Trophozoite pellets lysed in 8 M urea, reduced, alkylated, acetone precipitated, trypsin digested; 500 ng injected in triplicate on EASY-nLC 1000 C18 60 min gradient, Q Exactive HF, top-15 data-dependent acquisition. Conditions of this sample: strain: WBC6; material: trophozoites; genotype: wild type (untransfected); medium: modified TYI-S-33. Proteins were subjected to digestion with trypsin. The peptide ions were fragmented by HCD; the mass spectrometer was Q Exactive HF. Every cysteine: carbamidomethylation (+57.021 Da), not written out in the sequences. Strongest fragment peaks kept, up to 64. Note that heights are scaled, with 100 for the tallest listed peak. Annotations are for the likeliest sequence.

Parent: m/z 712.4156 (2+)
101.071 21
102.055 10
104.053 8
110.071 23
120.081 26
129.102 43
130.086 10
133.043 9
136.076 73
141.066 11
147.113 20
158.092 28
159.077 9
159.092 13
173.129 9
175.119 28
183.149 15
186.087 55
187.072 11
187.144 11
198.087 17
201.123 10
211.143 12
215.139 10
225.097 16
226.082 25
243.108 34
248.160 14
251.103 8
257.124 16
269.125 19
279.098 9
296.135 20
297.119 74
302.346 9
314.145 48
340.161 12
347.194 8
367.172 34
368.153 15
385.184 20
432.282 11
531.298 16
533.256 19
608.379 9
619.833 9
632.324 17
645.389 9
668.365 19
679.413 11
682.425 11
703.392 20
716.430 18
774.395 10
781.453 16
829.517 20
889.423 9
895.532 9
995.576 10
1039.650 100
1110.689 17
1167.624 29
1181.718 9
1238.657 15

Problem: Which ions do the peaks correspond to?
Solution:
* 147.113 = y1
* 248.160 = y2
* 432.282 = y4
* 645.389 = y6
* 716.430 = y7
* 829.517 = y8
* 1039.650 = y10
* 1110.689 = y11
* 1181.718 = y12
* 243.108 = b2
* 314.145 = b3
* 385.184 = b4
* 129.102 = y1-H2O
* 130.086 = y1-NH3
* 225.097 = b2-H2O
* 226.082 = b2-NH3
* 296.135 = b3-H2O
* 297.119 = b3-NH3
* 367.172 = b4-H2O
* 368.153 = b4-NH3
* 101.071 = a1
* 183.149 = internal PL-CO
* 187.144 = internal LT-CO
* 211.143 = internal PL
* 215.139 = internal LT
* 257.124 = internal NAA
* 608.379 = internal PLLANV

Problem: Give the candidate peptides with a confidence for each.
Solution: QNAAPLLANVALTK
Estimated confidence: 0.99
Not ruled out: -
Another precursor seems to contribute: ANIYHQLEDYDAAVADAEK (3+), giving b2 186.087, y3 347.194, y5 533.256, y6 632.324, y8 774.395, y9 889.423